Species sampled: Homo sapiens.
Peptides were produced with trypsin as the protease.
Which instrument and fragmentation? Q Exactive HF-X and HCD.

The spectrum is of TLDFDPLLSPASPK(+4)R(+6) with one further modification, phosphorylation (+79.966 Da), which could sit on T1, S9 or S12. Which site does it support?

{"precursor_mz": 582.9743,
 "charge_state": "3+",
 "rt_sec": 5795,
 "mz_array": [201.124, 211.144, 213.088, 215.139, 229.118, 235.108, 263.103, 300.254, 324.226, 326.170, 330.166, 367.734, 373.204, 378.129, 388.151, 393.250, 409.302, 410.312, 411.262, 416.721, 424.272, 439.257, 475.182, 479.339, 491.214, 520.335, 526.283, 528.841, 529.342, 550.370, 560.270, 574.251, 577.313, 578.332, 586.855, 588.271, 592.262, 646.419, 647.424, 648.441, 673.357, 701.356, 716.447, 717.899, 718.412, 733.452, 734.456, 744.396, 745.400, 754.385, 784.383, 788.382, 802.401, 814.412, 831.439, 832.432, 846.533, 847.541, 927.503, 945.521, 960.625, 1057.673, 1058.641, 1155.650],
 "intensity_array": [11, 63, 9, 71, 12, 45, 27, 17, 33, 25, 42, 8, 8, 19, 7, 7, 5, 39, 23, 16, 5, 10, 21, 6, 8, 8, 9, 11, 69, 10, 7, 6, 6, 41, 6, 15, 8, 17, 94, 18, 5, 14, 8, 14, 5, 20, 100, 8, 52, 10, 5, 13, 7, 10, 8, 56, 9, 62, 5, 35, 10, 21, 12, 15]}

What is seen for y(6)++ at 373.204, y(4) at 577.313 and y(6) at 745.400 fits S12 and does not fit S9. Modification at S12 explains b(2) at 215.139, y(6) at 745.400 and y(7) at 832.432; modification at T1 does not. The modification is on S12: TLDFDPLLSPAS(ph)PK(+4)R(+6).

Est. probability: 0.99
Marked peaks: 734.456 = y(7)-H3PO4; 647.424 = y(6)-H3PO4; 215.139 = b(2); 529.342 = y(10)-H3PO4++; 211.144 = int. PL; 847.541 = y(8)-H3PO4; 832.432 = y(7); 745.400 = y(6); 235.108 = int. DF-CO; 330.166 = b(3); 578.332 = y(10)++; 410.312 = y(3); 945.521 = y(8); 324.226 = int. PLL; 263.103 = int. DF; 326.170 = int. DPL; 411.262 = int. PLLS; 475.182 = int. DFDP; 1057.673 = y(10)-H3PO4; 378.129 = int. DFD; 416.721 = y(7)++; 1155.650 = y(10); 717.899 = y(13)-H3PO4++; 229.118 = int. LD; 201.124 = int. LS; 439.257 = int. DPLL; 960.625 = y(9)-H3PO4; 550.370 = y(5)-H3PO4; 213.088 = int. DP; 491.214 = int. LDFD; 592.262 = b(5); 367.734 = y(7)-H3PO4++; 373.204 = y(6)++; 802.401 = b(7); 574.251 = b(5)-H2O; 479.339 = y(4)-H3PO4; 577.313 = y(4); 586.855 = y(11)-H3PO4++; 784.383 = b(7)-H2O; 424.272 = y(8)-H3PO4++; 927.503 = y(8)-H2O